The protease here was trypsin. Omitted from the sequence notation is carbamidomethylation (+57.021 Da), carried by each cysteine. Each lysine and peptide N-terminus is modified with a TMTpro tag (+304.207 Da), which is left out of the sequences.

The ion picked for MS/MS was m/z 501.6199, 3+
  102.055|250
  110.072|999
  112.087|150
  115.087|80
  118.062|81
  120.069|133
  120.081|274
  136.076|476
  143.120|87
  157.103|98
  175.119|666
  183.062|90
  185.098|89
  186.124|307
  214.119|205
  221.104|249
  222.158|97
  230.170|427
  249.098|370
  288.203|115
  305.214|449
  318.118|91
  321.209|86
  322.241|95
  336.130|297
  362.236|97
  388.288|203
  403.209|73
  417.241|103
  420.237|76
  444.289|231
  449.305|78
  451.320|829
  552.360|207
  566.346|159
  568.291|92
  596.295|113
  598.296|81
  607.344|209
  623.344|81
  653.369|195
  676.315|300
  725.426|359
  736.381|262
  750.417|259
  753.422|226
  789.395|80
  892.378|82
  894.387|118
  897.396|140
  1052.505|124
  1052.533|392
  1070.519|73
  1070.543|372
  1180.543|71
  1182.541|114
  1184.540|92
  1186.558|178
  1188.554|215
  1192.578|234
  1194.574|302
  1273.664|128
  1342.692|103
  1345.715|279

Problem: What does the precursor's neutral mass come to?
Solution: With 1.00728 as the proton mass, (m/z − 1.00728) × 3 = 1501.838 Da.

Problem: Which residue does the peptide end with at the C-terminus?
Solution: Residue: lysine (K).

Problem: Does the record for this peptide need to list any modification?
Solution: No, nothing to report.

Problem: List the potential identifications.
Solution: RYEPSDK - 0.95

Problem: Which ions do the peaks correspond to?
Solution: y1 = 451.320; y2 = 566.346; b3 = 753.422; b6 = 1052.533; a3 = 725.426; immonium E = 102.055; immonium R-NH3 = 112.087; immonium Y = 136.076; cleaved tag = 305.214

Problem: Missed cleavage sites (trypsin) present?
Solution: The missed-cleavage count is 1, with no cut after R1.

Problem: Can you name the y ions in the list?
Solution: y1 and y2.

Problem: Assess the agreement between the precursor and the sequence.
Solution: Computed m/z 501.6201, giving -0.5 ppm error.